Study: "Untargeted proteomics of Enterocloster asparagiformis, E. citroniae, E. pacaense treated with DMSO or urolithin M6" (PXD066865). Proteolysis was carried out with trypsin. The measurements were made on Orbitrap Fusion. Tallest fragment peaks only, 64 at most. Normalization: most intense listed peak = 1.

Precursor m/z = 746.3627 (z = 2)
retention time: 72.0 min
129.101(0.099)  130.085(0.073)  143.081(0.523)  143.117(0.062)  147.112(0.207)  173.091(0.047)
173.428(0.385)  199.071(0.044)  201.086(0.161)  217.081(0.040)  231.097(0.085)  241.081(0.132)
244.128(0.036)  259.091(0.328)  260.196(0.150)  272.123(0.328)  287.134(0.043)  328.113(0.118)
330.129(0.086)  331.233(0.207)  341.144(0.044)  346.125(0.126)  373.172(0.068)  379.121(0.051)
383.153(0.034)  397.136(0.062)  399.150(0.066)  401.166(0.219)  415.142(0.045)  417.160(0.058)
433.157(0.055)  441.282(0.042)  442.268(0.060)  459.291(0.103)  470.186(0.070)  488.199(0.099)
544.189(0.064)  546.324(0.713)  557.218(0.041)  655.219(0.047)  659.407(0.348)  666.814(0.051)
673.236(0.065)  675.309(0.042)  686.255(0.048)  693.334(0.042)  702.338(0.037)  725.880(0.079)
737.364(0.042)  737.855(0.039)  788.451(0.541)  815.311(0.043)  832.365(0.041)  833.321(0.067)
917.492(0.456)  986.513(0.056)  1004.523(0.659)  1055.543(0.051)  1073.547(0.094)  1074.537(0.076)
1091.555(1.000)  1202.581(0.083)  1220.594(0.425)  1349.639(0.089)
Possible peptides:
- AAEESSEEISQALK, probability 99%
PTMs: none
Formula: C61H102N16O27
Monoisotopic mass: 1490.7100 Da
Matched intensity: 87%
Bonds covered: 12 of 13
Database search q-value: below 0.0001
Precursor neutral mass: 1490.711 Da
Order not shown by the fragments: none
Identified fragments:
* 129.101 = y(1)-18
* 130.085 = y(1)-17
* 143.081 = b(2)
* 147.112 = y(1)
* 173.091 = int AE-28
* 199.071 = int ES-18
* 201.086 = int AE
* 217.081 = int ES
* 231.097 = int EE-28
* 241.081 = int EE-18
* 244.128 = a(3)
* 259.091 = int EE
* 260.196 = y(2)
* 272.123 = b(3)
* 287.134 = int SQA
* 328.113 = int EES-18
* 330.129 = int AEE
* 331.233 = y(3)
* 346.125 = int EES
* 373.172 = a(4)
* 383.153 = b(4)-18
* 401.166 = b(4)
* 417.160 = int AEES
* 433.157 = int EESS
* 441.282 = y(4)-18
* 442.268 = y(4)-17
* 459.291 = y(4)
* 470.186 = b(5)-18
* 488.199 = b(5)
* 546.324 = y(5)
* 557.218 = b(6)-18
* 659.407 = y(6)
* 666.814 = y(12)-17^2
* 686.255 = b(7)-18
* 788.451 = y(7)
* 815.311 = b(8)-18
* 833.321 = b(8)
* 917.492 = y(8)
* 986.513 = y(9)-18
* 1004.523 = y(9)
* 1073.547 = y(10)-18
* 1074.537 = y(10)-17
* 1091.555 = y(10)
* 1202.581 = y(11)-18
* 1220.594 = y(11)
* 1349.639 = y(12)